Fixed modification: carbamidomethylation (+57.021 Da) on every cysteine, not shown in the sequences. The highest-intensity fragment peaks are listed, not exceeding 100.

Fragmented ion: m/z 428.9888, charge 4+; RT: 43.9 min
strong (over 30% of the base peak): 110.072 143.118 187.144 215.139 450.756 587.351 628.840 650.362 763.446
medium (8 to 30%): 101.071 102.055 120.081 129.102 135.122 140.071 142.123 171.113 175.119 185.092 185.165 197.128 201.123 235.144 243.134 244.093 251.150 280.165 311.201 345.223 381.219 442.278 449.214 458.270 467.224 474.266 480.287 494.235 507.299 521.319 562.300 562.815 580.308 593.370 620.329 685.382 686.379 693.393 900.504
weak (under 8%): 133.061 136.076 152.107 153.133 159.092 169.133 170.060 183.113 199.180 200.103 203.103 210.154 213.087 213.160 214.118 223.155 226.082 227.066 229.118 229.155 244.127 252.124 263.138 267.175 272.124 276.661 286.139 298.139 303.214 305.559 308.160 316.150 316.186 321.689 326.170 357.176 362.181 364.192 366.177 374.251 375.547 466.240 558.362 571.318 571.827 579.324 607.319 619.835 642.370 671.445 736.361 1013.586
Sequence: LETIDQLHLEFAKR
Est. probability: 0.99
Theoretical neutral mass: 1711.9257 Da; Precursor mass error: +0.2 ppm; Matched intensity: 42%; Protein match: Alpha-actinin-2 (Actn2, Q9JI91); Measured neutral mass: 1711.926 Da
What each peak is:
628.840 → y10 2+
215.139 → a2
763.446 → y6
450.756 → y7 2+
110.072 → imm H
650.362 → y5
175.119 → y1
900.504 → y7
243.134 → b2
562.815 → y9-NH3 2+
507.299 → y8 2+
381.219 → y9 3+
521.319 → y4
120.081 → imm F
102.055 → imm E
685.382 → y11 2+
101.071 → imm Q
494.235 → DQLH internal
620.329 → y10-NH3 2+
1013.586 → y8
357.176 → IDQ internal
374.251 → y3
619.835 → y10-H2O 2+
303.214 → y2
316.186 → a3
326.170 → b3-H2O

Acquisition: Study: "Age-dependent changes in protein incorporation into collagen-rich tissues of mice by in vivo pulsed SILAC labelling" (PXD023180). Species of origin: Mus musculus. Experimental condition: treatment: pulsed SILAC heavy lysine diet. The digest was prepared with trypsin. Fragmentation was done with HCD.